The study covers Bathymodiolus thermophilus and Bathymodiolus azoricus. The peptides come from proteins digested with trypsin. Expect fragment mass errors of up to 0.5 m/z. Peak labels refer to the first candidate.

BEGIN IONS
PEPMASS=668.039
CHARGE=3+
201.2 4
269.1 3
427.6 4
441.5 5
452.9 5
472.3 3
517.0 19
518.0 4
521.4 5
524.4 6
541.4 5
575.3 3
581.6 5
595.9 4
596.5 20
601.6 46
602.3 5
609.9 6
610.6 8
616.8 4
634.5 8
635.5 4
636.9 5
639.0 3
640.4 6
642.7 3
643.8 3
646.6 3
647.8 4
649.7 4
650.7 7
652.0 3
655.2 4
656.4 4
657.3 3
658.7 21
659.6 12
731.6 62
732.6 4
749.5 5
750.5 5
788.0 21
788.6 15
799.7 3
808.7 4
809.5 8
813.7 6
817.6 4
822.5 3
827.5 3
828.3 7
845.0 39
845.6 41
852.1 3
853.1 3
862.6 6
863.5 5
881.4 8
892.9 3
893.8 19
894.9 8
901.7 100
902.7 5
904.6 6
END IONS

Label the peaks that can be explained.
{"904.6": "y(8)", "731.6": "y(14)(2+)", "788.0": "y(15)(2+)", "845.0": "y(16)(2+)", "901.7": "y(17)(2+)", "601.6": "y(17)(3+)", "201.2": "b(2)", "881.4": "b(9)-NH3"}

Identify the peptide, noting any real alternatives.
SLLNINDAGSIPILAHPEK, confident

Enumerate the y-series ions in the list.
y8, y14, y15, y16 and y17.

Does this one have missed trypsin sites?
No missed sites.

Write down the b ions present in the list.
b2.

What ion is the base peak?
The ion observed at m/z 901.7 is y(17)(2+). It represents the last 17 residues (LNINDAGSIPILAHPEK), charge 2+.